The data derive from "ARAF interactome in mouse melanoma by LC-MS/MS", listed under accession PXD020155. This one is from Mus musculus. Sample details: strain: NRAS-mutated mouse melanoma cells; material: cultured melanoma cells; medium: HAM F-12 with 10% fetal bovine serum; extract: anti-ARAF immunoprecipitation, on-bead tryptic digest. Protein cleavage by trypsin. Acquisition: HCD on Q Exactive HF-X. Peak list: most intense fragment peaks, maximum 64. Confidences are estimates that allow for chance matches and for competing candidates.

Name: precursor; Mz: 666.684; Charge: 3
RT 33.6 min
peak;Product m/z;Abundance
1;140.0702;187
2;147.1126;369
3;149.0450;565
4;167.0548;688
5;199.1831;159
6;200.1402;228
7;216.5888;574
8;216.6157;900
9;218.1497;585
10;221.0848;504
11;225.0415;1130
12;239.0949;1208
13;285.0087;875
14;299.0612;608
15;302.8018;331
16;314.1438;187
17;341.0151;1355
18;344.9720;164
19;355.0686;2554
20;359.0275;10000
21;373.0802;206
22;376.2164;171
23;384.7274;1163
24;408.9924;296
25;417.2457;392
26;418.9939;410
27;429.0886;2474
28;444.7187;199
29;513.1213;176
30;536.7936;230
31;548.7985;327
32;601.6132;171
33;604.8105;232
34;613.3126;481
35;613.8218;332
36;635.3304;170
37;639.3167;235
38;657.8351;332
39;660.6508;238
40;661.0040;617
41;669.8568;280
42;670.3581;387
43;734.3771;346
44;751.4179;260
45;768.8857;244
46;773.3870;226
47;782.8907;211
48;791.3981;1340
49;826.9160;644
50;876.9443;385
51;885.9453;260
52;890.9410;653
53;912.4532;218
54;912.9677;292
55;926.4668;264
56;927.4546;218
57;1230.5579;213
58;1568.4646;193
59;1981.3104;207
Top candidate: RRLVQDEAQELQDAQAK
Estimated probability: 0.99
Formula: C82H140N28O30
Residues the ladder does not order: R1-D6, E7-Q9, Q12-D13
Peaks accounted for: y1 at 147.1126, y2-H2O at 200.1402, y2 at 218.1497, b6-NH3^2 at 376.2164, b6^2 at 384.7274, y4 at 417.2457, b9^2 at 548.7985, b10-NH3^2 at 604.8105, b10^2 at 613.3126, precursor-NH3^3 at 661.0040, b11^2 at 669.8568, b11^2 isotope at 670.3581, b6-NH3 at 751.4179, b13-NH3^2 at 782.8907, b13^2 at 791.3981, b14^2 at 826.9160, b15^2 at 890.9410, y16-H2O^2 at 912.4532, y16-NH3^2 at 912.9677, b16^2 at 926.4668